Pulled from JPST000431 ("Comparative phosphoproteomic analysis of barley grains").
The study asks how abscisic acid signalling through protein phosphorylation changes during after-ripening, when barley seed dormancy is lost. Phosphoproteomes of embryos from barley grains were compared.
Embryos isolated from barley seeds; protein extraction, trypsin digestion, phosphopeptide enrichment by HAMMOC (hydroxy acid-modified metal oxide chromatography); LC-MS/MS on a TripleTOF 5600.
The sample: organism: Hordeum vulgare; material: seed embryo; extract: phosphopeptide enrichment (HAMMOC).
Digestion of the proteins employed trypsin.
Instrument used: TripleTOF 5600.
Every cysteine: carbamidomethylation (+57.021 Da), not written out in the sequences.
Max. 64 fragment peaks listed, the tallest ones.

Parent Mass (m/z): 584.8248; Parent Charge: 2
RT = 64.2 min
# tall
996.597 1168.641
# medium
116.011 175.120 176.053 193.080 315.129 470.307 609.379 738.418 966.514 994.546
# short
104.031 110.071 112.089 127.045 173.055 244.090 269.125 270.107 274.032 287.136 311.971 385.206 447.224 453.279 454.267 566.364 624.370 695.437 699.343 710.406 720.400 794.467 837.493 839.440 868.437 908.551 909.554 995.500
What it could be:
1. GDAAVERPVVR | 0.99
Modified residues: none | Calculated mass: 1167.6360 Da | Mass error: -0.8 ppm | Backbone bonds with an ion: 5 of 10 | Neutral mass: 1167.635 Da | Order taken from the database: G1-D2, V5-R7, P8-V10
Fragment assignments: [(175.120, "y1"), (470.307, "y4"), (996.597, "y9"), (173.055, "b2"), (244.090, "b3"), (315.129, "b4"), (699.343, "b7"), (994.546, "b10"), (453.279, "y4-NH3"), (609.379, "y5-NH3"), (738.418, "y6-NH3"), (837.493, "y7-NH3"), (287.136, "a4"), (1168.641, "parent")]